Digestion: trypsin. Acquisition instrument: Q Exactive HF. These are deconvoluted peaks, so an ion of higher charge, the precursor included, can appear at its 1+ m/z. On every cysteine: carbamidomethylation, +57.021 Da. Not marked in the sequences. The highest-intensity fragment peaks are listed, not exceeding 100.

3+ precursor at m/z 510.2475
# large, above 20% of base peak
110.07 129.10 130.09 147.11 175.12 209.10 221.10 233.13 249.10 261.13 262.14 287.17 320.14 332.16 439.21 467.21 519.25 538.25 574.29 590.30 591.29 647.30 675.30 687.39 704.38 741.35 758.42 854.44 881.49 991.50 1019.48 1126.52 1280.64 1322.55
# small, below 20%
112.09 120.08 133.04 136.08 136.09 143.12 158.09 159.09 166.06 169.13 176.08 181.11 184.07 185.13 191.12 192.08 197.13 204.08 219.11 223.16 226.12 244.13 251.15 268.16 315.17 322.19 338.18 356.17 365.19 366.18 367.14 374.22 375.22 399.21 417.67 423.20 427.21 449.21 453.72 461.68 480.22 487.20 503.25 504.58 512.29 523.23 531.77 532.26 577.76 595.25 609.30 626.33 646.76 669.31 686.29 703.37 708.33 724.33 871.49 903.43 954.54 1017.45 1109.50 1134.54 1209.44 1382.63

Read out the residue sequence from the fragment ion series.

Precursor neutral mass is 1527.721 Da (m/z 510.2475, charge state 3+).

y series, read from the C-terminus, beginning at water plus a proton (19.018):
y1 147.11: +128.09 = K
y2 262.14: +115.03 = D
y3 375.22: +113.08 = L/I
y4 512.29: +137.07 = H
y5 626.33: +114.04 = N
y6 741.35: +115.02 = D
y7 854.44: +113.09 = L/I
y8 991.50: +137.06 = H
y ion 1280.64: +289.14 = a stretch of undetermined residues
MH+ - last y ion: 248.09 = a gap that could be M(+15.99) + T

b series, reading in from the N-terminus, initial value a proton (1.007):
b2 249.10: +248.09 = a gap that could be M(+15.99) + T
b3 320.14: +71.04 = A
b4 467.21: +147.07 = F
b6 675.30: +208.09 = a gap that could be A + H
b ion 1017.45: +342.15 = a stretch of undetermined residues
b ion 1382.63: +365.18 = a stretch of undetermined residues
Spacing between the final b ion and MH+ minus water: 128.09 = K

Across the two ladders, b 467.21 to the complement of y 991.50: 71.03 = A

Result: <gap 248.09>AFAHLDNHLDK, incomplete where a mass is shown. I and L are not distinguished.

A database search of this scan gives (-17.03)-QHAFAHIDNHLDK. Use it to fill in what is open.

248.09: (-17.03)-QH, 248.091 by calculation
Peptide mass: 1527.722 Da (calculated).

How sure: 99%
Interpreted peaks:
Imm-H: 110.07
Imm-F: 120.08
y1-H2O: 129.10
y1-NH3: 130.09
y1: 147.11
a2: 221.10
y2-H2O: 244.13
b2: 249.10
y2: 262.14
b3: 320.14
internal AHI: 322.19
internal HAF: 356.17
internal HID: 366.18
internal DNH: 367.14
y3: 375.22
internal HAFA: 427.21
a4: 439.21
b4: 467.21
internal HIDN: 480.22
precursor-NH3+++: 504.58
y4: 512.29
y9++: 531.77
b10++: 577.76
y5-NH3: 609.30
y5: 626.33
a6: 647.30
b6: 675.30
y6-NH3: 724.33
y6: 741.35
y7: 854.44
y8: 991.50
b9: 1017.45
y11: 1280.64
b12: 1382.63